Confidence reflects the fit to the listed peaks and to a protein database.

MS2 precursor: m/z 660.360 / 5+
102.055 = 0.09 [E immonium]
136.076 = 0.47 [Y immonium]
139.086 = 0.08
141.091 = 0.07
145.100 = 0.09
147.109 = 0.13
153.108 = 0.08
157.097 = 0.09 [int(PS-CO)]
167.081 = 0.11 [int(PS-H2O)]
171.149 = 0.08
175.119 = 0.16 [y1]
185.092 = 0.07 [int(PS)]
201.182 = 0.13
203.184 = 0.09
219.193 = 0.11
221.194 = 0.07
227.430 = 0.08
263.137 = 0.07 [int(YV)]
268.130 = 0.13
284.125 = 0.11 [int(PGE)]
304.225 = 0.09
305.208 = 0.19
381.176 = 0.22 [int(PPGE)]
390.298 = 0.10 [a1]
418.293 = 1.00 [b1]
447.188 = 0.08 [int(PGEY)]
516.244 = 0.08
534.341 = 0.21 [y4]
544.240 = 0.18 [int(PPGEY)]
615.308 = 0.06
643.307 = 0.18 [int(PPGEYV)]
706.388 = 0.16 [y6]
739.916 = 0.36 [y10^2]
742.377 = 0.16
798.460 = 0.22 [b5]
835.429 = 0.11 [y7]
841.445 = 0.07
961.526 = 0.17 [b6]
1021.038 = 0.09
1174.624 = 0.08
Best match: [iTRAQ8plex]-LPPGEYVVVPSTFEPNK[iTRAQ8plex]EGDFVLR
Chance of being right: 90%
Theoretical neutral mass: 3296.7906 Da; Share of listed intensity explained: 68%

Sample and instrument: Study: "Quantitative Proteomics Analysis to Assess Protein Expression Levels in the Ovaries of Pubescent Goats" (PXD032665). organism=Capra hircus. Sample conditions: strain: Anhui white goat; material: ovary; itraq mix: prepubertal and pubertal ovaries. Proteins were proteolysed with trypsin. Source instrument: Q Exactive HF.